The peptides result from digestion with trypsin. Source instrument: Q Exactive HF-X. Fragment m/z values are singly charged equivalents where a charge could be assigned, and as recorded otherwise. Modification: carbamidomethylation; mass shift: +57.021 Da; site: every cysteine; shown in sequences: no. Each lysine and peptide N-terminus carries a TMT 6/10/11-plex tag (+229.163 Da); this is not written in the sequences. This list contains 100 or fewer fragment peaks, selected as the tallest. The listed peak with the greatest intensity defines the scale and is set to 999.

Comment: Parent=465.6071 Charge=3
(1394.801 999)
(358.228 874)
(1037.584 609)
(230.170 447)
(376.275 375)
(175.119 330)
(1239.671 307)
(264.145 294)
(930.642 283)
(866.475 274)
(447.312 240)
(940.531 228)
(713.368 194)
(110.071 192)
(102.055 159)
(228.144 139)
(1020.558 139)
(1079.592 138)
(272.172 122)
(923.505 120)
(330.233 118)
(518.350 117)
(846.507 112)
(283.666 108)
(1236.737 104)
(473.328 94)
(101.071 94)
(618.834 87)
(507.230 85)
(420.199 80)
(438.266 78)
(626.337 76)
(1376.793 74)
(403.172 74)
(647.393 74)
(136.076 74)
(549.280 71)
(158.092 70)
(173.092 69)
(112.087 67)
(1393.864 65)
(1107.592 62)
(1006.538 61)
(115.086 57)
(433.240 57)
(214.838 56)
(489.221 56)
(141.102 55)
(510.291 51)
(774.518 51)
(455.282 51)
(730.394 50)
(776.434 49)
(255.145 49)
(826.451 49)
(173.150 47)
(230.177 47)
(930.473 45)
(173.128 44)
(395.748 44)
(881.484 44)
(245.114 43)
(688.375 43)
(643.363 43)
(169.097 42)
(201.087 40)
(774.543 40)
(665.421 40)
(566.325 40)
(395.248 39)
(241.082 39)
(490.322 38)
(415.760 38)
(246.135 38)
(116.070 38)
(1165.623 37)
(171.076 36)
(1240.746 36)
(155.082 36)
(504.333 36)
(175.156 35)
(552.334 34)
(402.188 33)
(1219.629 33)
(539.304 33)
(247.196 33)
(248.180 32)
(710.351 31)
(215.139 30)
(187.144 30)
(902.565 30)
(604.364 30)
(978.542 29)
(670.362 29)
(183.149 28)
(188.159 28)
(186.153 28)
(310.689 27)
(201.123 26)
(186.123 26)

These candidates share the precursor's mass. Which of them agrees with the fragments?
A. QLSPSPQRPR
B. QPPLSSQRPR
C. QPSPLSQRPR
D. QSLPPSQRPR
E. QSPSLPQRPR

B, namely QPPLSSQRPR. Count the b and y ions that match: 4 for A, 10 for B, 7 for C, 5 for D and 4 for E.

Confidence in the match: 0.99
Assigned peaks:
precursor: 1394.80
b1: 358.23
y9: 1037.58
whole tag: 230.17
y1: 175.12
y8: 940.53
y6-NH3: 713.37
y9-NH3: 1020.56
y2: 272.17
y8-NH3: 923.51
a1: 330.23
Imm-Q: 101.07
y5-NH3: 626.34
y1-NH3: 158.09
Imm-R-NH3: 112.09
y9-H2O^2: 510.29
b2: 455.28
y6: 730.39
y2-NH3: 255.15
y7-NH3: 826.45
y5: 643.36
b4: 665.42
b3: 552.33
y4-NH3: 539.30